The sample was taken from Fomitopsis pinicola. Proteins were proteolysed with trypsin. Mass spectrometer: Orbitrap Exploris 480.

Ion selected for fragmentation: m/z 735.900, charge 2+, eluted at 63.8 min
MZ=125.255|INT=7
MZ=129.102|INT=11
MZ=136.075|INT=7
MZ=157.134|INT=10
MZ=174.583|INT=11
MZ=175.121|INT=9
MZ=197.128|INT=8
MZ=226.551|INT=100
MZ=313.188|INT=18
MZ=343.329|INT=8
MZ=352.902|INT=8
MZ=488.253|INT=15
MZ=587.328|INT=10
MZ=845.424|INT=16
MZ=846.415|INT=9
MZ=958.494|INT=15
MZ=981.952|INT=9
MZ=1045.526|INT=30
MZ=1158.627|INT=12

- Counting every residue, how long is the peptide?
  Residues: 15.

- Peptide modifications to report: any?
  No, none.

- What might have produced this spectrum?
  {"AIQLSLEEVGAAGGR": "confident"}

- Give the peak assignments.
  {"a2": 157.134, "y1": 175.121, "b3": 313.188, "y6": 488.253, "y7": 587.328, "y9": 845.424, "y10": 958.494, "y11": 1045.526, "y12": 1158.627}

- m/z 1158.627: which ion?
  What appears at m/z 1158.627 is y12, namely the last 12 residues (LSLEEVGAAGGR), charge 1+.